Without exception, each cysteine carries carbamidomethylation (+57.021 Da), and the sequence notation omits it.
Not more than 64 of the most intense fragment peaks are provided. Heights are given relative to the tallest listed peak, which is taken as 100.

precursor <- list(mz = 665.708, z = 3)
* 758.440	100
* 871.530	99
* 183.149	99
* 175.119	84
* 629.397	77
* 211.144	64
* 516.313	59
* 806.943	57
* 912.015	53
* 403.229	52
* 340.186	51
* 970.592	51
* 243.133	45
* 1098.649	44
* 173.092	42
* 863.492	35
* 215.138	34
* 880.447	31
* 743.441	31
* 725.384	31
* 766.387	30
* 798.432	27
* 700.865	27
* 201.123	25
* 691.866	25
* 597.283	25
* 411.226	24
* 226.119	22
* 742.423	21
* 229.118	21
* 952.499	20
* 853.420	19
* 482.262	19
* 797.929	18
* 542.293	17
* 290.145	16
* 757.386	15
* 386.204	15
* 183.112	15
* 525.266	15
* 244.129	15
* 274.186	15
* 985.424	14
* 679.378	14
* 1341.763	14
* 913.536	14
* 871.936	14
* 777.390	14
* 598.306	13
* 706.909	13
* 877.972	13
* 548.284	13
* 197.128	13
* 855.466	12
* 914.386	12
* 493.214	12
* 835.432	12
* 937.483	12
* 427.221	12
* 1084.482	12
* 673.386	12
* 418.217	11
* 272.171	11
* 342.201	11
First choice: TAPLEAADKQVLELLLDR
ID confidence: 99%
Elemental formula: C88H151N23O29
Matched intensity: 71%
Source protein: ATP phosphoribosyltransferase (SPO0669, Q5LVN1)
Neutral mass: 1994.102 Da
Annotated peaks: 175.119 y1, 290.145 y2, 403.229 y3, 516.313 y4, 629.397 y5, 758.440 y6, 871.530 y7, 970.592 y8, 1098.649 y9, 1341.763 y11, 706.909 y12++, 742.423 y13++, 806.943 y14++, 863.492 y15++, 912.015 y16++, 173.092 b2, 386.204 y3-NH3, 798.432 y14-NH3++, 880.447 b9-NH3, 183.149 int. PL-CO, 201.123 int. LD-CO, 211.144 int. PL, 215.138 int. LE-CO, 229.118 int. LD, 243.133 int. LE, 244.129 int. DK, 340.186 int. PLE, 342.201 int. VLE, 411.226 int. APLE, 482.262 int. PLEAA, 597.283 int. PLEAAD

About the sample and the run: The study's record names Alteromonas macleodii and Ruegeria pomeroyi DSS-3. Conditions of this sample: strain: DSS-3; material: cells; medium: glucose + acetate. Digestion protease: trypsin. The experiment used Orbitrap Fusion as its mass spectrometer.